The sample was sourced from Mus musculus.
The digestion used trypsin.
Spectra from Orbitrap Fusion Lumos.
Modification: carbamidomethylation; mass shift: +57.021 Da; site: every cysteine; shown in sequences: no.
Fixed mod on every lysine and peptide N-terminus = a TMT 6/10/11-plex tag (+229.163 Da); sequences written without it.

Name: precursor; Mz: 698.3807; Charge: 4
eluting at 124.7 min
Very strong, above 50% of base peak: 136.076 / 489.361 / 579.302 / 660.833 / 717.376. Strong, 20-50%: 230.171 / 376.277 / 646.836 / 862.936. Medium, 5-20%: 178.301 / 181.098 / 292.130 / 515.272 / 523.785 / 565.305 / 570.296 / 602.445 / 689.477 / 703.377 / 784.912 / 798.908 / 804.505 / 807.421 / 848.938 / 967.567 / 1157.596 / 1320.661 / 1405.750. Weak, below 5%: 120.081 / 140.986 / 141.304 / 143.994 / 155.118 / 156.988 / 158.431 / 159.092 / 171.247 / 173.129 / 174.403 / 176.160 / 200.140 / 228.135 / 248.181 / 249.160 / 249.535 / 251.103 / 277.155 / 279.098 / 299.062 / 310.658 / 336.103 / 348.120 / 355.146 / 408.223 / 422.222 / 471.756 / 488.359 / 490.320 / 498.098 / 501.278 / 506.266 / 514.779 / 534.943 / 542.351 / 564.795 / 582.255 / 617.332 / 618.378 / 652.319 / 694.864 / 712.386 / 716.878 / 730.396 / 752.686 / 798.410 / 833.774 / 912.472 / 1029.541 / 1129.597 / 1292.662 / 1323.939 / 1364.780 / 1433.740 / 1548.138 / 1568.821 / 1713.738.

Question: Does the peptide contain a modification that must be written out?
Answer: No, none.

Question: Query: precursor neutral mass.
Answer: A neutral mass of 2789.494 Da follows from (m/z − 1.00728) × 4.

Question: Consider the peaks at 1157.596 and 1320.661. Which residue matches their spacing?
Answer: The gap amounts to 163.065; the matching residue is tyrosine (Y) at residue mass 163.063.

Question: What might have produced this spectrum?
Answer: CRAPEVSQYIYQVYDSILK (0.99)

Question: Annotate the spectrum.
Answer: 376.277 y1 +K, 489.361 y2 +L, 602.445 y3 +I, 689.477 y4 +S, 804.505 y5 +D, 967.567 y6 +Y, 422.222 b5++, 471.756 b6++ +V, 1029.541 b7 +S, 515.272 b7++, 1157.596 b8 +Q, 579.302 b8++, 1320.661 b9 +Y, 660.833 b9++, 1433.740 b10 +I, 717.376 b10++, 798.908 b11++ +Y, 862.936 b12++ +Q, 912.472 b13++ +V, 506.266 b7-H2O++, 570.296 b8-H2O++, 652.319 b9-NH3++, 1129.597 a8, 1292.662 a9, 1405.750 a10, 200.140 int QV-CO, 228.135 int QV, 249.160 int YI-CO, 251.103 int YD-CO, 277.155 int YI, 279.098 int YD, 292.130 int QY, 136.076 immonium Y, 230.171 whole tag

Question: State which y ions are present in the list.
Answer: y1, y2, y3, y4, y5 and y6.